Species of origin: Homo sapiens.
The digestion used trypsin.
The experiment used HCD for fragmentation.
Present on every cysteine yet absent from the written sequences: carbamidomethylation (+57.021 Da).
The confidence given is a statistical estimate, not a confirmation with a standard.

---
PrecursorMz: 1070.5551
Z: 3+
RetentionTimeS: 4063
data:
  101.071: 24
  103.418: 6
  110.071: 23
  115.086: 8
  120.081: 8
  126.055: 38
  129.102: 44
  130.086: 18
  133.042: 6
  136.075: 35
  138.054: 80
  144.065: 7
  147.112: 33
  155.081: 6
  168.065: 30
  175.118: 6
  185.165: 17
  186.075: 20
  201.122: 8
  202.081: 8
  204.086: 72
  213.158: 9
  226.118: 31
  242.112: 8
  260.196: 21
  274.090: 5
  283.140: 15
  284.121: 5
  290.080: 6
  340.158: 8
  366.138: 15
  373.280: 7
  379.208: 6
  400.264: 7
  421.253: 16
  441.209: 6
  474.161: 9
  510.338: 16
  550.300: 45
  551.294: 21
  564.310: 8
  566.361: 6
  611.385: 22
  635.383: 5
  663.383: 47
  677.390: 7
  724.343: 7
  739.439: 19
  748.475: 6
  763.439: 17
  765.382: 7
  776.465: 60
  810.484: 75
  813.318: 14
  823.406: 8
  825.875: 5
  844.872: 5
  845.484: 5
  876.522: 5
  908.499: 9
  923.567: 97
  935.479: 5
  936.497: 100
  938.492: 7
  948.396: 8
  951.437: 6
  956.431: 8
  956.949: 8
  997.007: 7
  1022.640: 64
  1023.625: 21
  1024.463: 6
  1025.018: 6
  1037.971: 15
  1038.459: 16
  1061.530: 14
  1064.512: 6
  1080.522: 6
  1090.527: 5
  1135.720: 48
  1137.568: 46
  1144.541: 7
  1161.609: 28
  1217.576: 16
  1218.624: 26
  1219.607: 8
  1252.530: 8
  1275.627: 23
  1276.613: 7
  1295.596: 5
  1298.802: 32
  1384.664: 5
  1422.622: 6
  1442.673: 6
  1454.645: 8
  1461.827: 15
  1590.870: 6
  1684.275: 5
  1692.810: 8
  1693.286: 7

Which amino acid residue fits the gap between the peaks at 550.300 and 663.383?
The peaks are 113.083 apart, matching leucine or isoleucine (L/I) with residue mass 113.084.

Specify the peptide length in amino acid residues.
Number of residues: 28.

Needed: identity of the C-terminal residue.
Lysine, K.

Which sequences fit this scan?
- VLAHELLCPQGGPSCEYYLVLAQTHILK [secure]

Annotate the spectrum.
147.112  y1+
260.196  y2+
373.280  y3+
510.338  y4+
611.385  y5+
739.439  y6+
810.484  y7+
923.567  y8+
1022.640  y9+
1135.720  y10+
1298.802  y11+
1461.827  y12+
1590.870  y13+
1025.018  y18++
1137.568  y20++
1217.576  y21++
213.158  b2+
421.253  b4+
550.300  b5+
663.383  b6+
776.465  b7+
936.497  b8+
1161.609  b10+
1218.624  b11+
1275.627  b12+
956.431  b17++
1037.971  b18++
129.102  y1-H2O+
130.086  y1-NH3+
185.165  a2+
635.383  a6+
908.499  a8+
155.081  int(GP)
226.118  int(PQ)
242.112  int(GPS)
283.140  int(PQG)
290.080  int(CE)
340.158  int(PQGG)
474.161  int(PSCE)
101.071  immonium Q
110.071  immonium H
133.042  immonium C(cam)
136.075  immonium Y

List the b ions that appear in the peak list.
b2, b4, b5, b6, b7, b8, b10, b11, b12, b17 and b18.

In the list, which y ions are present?
y1, y2, y3, y4, y5, y6, y7, y8, y9, y10, y11, y12, y13, y18, y20 and y21.

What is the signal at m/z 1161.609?
The m/z 1161.609 peak is b10+, meaning the first 10 residues (VLAHELLCPQ), charge 1+.